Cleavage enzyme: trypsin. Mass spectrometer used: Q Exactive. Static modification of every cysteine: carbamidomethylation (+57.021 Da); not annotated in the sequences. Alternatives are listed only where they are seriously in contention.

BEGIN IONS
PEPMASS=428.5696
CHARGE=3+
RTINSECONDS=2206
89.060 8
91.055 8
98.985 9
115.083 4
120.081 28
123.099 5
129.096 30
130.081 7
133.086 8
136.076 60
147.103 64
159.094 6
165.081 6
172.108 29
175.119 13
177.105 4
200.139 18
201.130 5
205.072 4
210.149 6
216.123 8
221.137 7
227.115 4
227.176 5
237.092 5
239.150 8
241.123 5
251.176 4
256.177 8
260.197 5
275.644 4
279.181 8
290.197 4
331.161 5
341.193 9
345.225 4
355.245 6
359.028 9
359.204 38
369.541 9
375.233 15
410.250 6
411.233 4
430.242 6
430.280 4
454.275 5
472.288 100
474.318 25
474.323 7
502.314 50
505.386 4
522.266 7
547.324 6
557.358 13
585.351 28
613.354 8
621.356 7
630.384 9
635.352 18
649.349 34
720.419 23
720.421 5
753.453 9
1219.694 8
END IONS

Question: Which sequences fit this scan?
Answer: VRVFM(ox)YPSRI
Estimated probability: 99%
Next best: none in contention

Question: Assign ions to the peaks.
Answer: 472.288 is y4 | 136.076 is immonium Y | 502.314 is b4 | 649.349 is b5 | 120.081 is b2-NH3²⁺ | 585.351 is b5-CH4SO | 474.318 is a4 | 635.352 is y5 | 375.233 is y3 | 341.193 is internal PSR | 256.177 is b2 | 239.150 is b2-NH3 | 621.356 is a5 | 355.245 is b3 | 454.275 is y4-H2O

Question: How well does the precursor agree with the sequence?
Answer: Calculated m/z 428.5691 implies an error of +1.1 ppm.

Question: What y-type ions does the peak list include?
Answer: y3, y4 and y5.

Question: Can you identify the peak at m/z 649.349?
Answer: m/z 649.349 corresponds to b5, i.e. the first 5 residues (VRVFM), charge 1+.